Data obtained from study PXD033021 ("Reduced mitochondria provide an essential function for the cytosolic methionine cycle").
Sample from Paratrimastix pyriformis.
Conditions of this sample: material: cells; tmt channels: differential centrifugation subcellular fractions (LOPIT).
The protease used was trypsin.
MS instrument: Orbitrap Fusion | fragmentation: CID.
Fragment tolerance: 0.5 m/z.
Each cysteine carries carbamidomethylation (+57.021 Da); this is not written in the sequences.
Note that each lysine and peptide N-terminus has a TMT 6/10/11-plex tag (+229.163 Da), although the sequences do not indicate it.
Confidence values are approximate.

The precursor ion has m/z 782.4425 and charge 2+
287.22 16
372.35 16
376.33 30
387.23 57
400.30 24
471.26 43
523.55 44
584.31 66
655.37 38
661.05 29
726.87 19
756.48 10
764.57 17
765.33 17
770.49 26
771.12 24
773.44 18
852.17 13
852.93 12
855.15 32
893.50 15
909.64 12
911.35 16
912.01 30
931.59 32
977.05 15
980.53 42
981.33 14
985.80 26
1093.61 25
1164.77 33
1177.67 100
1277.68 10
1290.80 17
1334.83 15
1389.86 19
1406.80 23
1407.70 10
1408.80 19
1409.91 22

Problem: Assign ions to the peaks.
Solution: 387.23 [y(3) +LVR]; 909.64 [y(7)]; 980.53 [y(8) +A]; 1093.61 [y(9) +L]; 1164.77 [y(10) +A]; 1277.68 [y(11) +L]; 287.22 [b(1) +G]; 400.30 [b(2) +L]; 471.26 [b(3) +A]; 584.31 [b(4) +L]; 655.37 [b(5) +A]; 931.59 [b(7) +EF]; 1177.67 [b(9) +MD]; 1290.80 [b(10) +L]; 1389.86 [b(11) +V]; 372.35 [a(2)]; 756.48 [a(6)]; 773.44 [precursor-H2O++]; 981.33 [y(8) M+1]

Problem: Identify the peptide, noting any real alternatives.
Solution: GLALAEFMDLVR [near certain, 99%]

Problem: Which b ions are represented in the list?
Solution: b1, b2, b3, b4, b5, b7, b9, b10 and b11.